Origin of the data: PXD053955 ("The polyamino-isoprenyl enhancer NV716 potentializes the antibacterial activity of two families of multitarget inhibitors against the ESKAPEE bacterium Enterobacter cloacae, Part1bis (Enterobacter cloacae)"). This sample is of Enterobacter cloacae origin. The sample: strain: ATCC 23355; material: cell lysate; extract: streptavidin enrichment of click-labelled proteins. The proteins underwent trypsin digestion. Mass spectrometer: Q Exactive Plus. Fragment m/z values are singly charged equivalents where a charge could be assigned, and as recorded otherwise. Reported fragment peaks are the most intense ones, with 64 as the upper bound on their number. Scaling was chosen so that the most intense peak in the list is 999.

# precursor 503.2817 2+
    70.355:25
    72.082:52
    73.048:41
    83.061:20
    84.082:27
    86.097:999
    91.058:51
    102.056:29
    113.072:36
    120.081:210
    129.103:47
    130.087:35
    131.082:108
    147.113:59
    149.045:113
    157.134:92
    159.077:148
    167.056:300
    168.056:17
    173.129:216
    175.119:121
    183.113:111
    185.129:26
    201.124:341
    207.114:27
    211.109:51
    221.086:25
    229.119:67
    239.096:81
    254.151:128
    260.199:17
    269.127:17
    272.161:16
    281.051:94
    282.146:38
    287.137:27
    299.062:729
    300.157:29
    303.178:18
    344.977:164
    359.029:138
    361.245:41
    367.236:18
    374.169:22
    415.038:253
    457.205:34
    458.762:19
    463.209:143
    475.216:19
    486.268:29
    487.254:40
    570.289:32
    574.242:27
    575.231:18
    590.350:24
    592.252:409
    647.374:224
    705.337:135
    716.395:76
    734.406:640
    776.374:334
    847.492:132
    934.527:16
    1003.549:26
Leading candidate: ASLSGTQTIK (prob. 99%)
Mods: none | Elemental formula: C42H76N12O16 | Bond coverage: 8 of 9 | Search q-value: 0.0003 | Species: Enterobacter cloacae | Precursor neutral mass: 1004.549 Da
Interpreted peaks: 84.082 -> Imm-K-17 | 86.097 -> Imm-L/I | 129.103 -> y1-18 | 130.087 -> y1-17 | 131.082 -> a2 | 147.113 -> y1 | 159.077 -> b2 | 254.151 -> b3-18 | 260.199 -> y2 | 269.127 -> internal GTQ-18 | 272.161 -> b3 | 287.137 -> internal GTQ | 361.245 -> y3 | 374.169 -> internal SGTQ | 458.762 -> y9-18(2+) | 590.350 -> y5 | 647.374 -> y6 | 716.395 -> y7-18 | 734.406 -> y7 | 847.492 -> y8 | 934.527 -> y9